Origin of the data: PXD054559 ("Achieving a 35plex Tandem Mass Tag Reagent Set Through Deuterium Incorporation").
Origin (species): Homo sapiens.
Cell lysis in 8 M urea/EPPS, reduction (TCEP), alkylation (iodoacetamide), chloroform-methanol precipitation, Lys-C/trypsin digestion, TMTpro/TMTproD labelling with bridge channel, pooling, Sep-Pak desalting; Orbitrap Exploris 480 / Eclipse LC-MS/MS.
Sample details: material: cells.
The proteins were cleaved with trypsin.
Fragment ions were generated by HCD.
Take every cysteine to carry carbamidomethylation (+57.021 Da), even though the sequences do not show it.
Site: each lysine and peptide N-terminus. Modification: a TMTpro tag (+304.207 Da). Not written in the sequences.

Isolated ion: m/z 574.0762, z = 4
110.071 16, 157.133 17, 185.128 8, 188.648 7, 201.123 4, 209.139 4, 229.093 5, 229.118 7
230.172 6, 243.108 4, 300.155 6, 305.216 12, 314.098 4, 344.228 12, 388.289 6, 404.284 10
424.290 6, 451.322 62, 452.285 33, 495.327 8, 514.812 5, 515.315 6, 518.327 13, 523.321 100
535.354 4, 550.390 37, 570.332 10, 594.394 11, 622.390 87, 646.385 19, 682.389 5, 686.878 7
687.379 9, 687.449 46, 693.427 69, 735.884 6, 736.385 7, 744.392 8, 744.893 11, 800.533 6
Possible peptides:
* FAVALDSEQNNIHVK (very strong, 99%)
Monoisotopic mass: 2292.2723 Da
Precursor mass error: +1.5 ppm
Intensity explained: 89%
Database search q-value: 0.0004
From protein: Transcription elongation factor SPT5 (SUPT5H, O00267)
Position in protein: 583-597
Annotation:
110.071 16 <immonium H>, 157.133 17 <internal AL-CO>, 185.128 8 <internal AL>, 188.648 7 <n/a>, 201.123 4 <internal LD-CO>, 209.139 4 <n/a>, 229.093 5 <internal NN>, 229.118 7 <internal LD>
230.172 6 <n/a>, 243.108 4 <internal QN>, 300.155 6 <internal ALD>, 305.216 12 <whole tag>, 314.098 4 <n/a>, 344.228 12 <y3^2>, 388.289 6 <n/a>, 404.284 10 <n/a>
424.290 6 <a1>, 451.322 62 <y1>, 452.285 33 <b1>, 495.327 8 <a2>, 514.812 5 <y6^2>, 515.315 6 <y6^2 isotope>, 518.327 13 <n/a>, 523.321 100 <b2>
535.354 4 <n/a>, 550.390 37 <y2>, 570.332 10 <y7-NH3^2>, 594.394 11 <a3>, 622.390 87 <b3>, 646.385 19 <n/a>, 682.389 5 <n/a>, 686.878 7 <y9^2>
687.379 9 <y9^2 isotope>, 687.449 46 <y3>, 693.427 69 <b4>, 735.884 6 <y10-NH3^2>, 736.385 7 <y10-NH3^2 isotope>, 744.392 8 <y10^2>, 744.893 11 <y10^2 isotope>, 800.533 6 <y4>